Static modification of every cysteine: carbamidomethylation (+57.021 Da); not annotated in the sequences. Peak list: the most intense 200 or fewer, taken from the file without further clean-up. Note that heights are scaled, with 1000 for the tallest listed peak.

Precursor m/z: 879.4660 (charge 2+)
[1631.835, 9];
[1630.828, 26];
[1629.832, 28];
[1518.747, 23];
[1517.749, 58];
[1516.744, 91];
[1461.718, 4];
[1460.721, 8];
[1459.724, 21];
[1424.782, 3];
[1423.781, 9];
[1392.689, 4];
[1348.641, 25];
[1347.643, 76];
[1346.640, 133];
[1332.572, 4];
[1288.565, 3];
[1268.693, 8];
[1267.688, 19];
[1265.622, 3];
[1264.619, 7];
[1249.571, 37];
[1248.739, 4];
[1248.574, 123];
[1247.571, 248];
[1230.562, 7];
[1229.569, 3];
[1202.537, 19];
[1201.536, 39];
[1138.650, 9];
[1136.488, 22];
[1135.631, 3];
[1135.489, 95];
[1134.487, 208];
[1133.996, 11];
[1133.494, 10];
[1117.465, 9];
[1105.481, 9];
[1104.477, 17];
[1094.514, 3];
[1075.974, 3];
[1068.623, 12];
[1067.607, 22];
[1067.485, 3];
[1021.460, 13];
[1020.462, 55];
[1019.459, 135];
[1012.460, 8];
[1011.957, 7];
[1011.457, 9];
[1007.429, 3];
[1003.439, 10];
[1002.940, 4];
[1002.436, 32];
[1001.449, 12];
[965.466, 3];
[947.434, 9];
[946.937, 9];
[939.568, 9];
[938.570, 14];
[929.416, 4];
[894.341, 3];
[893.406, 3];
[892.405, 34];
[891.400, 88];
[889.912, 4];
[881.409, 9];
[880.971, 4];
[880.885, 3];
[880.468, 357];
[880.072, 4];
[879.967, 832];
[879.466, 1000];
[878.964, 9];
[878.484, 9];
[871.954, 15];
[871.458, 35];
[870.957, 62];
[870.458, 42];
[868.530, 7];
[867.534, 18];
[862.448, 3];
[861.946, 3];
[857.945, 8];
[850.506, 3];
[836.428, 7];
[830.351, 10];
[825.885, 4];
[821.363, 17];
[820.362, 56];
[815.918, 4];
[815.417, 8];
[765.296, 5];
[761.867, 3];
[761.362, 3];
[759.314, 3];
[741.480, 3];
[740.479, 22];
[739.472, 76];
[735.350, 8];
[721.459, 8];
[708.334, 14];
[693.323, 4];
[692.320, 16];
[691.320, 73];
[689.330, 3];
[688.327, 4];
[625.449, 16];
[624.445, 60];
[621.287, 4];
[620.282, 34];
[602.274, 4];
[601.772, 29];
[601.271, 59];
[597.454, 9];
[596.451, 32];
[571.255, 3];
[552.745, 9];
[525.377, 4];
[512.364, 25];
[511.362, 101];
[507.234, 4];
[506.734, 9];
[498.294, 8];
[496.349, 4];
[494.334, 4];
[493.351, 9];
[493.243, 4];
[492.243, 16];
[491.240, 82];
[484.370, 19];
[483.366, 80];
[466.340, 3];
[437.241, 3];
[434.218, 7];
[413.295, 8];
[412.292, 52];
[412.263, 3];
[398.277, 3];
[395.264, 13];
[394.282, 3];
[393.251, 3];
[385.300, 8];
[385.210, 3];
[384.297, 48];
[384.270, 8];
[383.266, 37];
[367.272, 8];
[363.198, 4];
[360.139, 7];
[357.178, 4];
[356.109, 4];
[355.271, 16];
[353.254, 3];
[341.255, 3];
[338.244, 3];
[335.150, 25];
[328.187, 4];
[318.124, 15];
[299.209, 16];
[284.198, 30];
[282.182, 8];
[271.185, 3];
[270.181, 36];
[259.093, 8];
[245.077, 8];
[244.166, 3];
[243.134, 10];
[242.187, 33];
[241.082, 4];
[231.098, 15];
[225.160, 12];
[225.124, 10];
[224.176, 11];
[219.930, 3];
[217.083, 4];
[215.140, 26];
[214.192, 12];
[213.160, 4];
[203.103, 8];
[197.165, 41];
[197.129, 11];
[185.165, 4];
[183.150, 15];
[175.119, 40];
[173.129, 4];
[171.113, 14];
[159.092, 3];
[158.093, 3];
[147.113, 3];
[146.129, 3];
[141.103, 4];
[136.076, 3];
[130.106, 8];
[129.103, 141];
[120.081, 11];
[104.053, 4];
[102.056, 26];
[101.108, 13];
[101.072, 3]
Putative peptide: KLGLVLDQAEAEGVCR (prob. 0.99)
PTMs: only the fixed ones | Chemical formula: C74H128N22O25S | Calculated mass: 1756.9142 Da | Mass error: +1.9 ppm | Taxon: Homo sapiens | Residues the ladder does not order: none
Ion assignments: 175.119 y1; 335.150 y2; 434.218 y3; 491.240 y4; 620.282 y5; 691.320 y6; 820.362 y7; 891.400 y8; 1019.459 y9; 1134.487 y10; 1247.571 y11; 1346.640 y12; 1459.724 y13; 1516.744 y14; 1629.832 y15; 815.417 y15²⁺; 242.187 b2; 299.209 b3; 412.292 b4; 511.362 b5; 624.445 b6; 739.472 b7; 867.534 b8; 938.570 b9; 1067.607 b10; 1138.650 b11; 1267.688 b12; 1423.781 b14; 158.093 y1-NH3; 318.124 y2-NH3; 1001.449 y9-H2O; 1002.436 y9-NH3; 1117.465 y10-NH3; 1229.569 y11-H2O; 224.176 b2-H2O; 225.160 b2-NH3; 282.182 b3-NH3; 394.282 b4-H2O; 395.264 b4-NH3; 493.351 b5-H2O; 494.334 b5-NH3; 721.459 b7-H2O; 850.506 b8-NH3; 101.108 a1; 214.192 a2; 384.297 a4; 483.366 a5; 596.451 a6; 870.458 prec-H2O²⁺; 870.957 prec-NH3²⁺; 879.466 prec²⁺; 171.113 internal-LG; 185.165 internal-LV-CO; 213.160 internal-LV; 270.181 internal-GLV; 284.198 internal-LGL; 328.187 internal-VLD; 357.178 internal-LDQ; 383.266 internal-LGLV; 101.072 Imm-Q; 102.056 Imm-E; 271.185 internal-GLV isotope; 384.270 internal-LGLV isotope; 385.300 a4 isotope; 413.295 b4 isotope; 484.370 a5 isotope; 492.243 y4 isotope; 493.243 y4 2nd isotope; 512.364 b5 isotope; 597.454 a6 isotope; 621.287 y5 isotope; 625.449 b6 isotope; 692.320 y6 isotope; 693.323 y6 2nd isotope; 740.479 b7 isotope; 741.480 b7 2nd isotope; 815.918 y15²⁺ isotope; 821.363 y7 isotope; 868.530 b8 isotope; 871.458 prec-NH3²⁺ isotope; 871.954 prec-NH3²⁺ 2nd isotope; 879.967 prec²⁺ isotope; 880.468 prec²⁺ 2nd isotope; 880.971 prec²⁺ 3rd isotope; 892.405 y8 isotope; 893.406 y8 2nd isotope; 939.568 b9 isotope; 1003.439 y9-NH3 isotope; 1020.462 y9 isotope; 1021.460 y9 2nd isotope; 1135.489 y10 isotope; 1136.488 y10 2nd isotope; 1248.574 y11 isotope; 1249.571 y11 2nd isotope; 1268.693 b12 isotope; 1347.643 y12 isotope; 1348.641 y12 2nd isotope; 1424.782 b14 isotope; 1460.721 y13 isotope; 1461.718 y13 2nd isotope; 1517.749 y14 isotope; 1518.747 y14 2nd isotope; 1630.828 y15 isotope; 1631.835 y15 2nd isotope
Apparently also in the isolation window: ELENEENQEEQGLEEKGEEFAR, 3+, precursor 879.39. Ions: 243.134 b2; 708.334 y6; 836.428 y7; 965.466 y8; 1094.514 y9; 1264.619 y11

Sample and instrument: Taxonomy: Homo sapiens. The sample: material: bladder tissue; method: LC-MS/MS, Q Exactive HF. The data were collected using HCD fragmentation.